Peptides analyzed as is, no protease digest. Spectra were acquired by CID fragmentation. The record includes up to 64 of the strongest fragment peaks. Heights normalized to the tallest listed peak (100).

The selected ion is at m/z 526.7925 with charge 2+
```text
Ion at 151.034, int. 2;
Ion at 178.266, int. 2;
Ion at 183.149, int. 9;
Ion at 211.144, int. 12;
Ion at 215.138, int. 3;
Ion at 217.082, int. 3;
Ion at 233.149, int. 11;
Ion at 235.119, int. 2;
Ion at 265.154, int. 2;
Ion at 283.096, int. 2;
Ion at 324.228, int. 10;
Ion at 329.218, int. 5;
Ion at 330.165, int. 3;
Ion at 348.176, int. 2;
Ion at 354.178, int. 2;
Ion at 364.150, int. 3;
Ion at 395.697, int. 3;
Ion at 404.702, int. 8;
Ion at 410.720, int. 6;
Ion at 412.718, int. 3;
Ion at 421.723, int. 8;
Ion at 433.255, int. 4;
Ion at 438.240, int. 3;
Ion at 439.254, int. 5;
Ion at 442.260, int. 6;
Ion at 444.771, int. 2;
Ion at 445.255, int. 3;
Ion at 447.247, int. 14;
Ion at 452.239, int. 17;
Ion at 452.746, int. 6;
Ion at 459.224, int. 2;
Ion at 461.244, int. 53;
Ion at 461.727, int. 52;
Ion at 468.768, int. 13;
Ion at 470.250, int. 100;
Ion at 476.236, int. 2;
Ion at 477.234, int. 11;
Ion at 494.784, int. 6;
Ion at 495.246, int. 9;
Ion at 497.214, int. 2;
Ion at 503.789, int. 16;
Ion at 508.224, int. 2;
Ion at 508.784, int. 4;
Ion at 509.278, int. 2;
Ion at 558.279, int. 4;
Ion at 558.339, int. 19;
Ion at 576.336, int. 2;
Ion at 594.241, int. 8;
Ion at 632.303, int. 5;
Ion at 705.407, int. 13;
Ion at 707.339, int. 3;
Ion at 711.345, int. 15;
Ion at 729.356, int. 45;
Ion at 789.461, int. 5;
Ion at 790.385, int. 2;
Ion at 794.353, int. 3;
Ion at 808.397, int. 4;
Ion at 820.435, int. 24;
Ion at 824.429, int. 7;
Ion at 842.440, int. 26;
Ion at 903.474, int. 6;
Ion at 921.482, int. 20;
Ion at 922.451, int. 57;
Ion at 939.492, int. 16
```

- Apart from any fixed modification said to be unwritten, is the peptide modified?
  No, none.

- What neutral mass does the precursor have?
  The calculation (m/z − 1.00728) × 2 returns 1051.570 Da.

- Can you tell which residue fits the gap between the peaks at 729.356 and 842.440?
  The residue mass of leucine or isoleucine (L/I) is 113.084, which matches the gap of 113.084.

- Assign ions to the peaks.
  - y_2, 233.149
- y_3, 348.176
- y_4, 495.246
- y_5, 632.303
- y_6, 729.356
- y_7, 842.440
- y_7²⁺, 421.723
- y_8, 939.492
- y_8²⁺, 470.250
- b_2, 211.144
- b_3, 324.228
- b_5, 558.339
- b_6, 705.407
- b_7, 820.435
- b_7²⁺, 410.720
- b_8, 921.482
- b_8²⁺, 461.244
- y_2-H2O, 215.138
- y_3-H2O, 330.165
- y_4-H2O, 477.234
- y_6-H2O, 711.345
- y_7-H2O, 824.429
- y_7-H2O²⁺, 412.718
- b_8-H2O, 903.474
- b_8-H2O²⁺, 452.239
- a_2, 183.149
- internal DT, 217.082
- internal PH, 235.119
- internal FDT, 364.150
- internal PLPH, 445.255
- internal PHFD, 497.214

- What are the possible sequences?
  1. LPLPHFDTI 99%

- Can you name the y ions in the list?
  y2, y3, y4, y5, y6, y7 and y8.

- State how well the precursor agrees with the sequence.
  The calculated value is m/z 526.7924, and the resulting error is +0.2 ppm.

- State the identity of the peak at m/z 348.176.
  The signal at m/z 348.176 corresponds to y_3, namely the last 3 residues (DTI), charge 1+.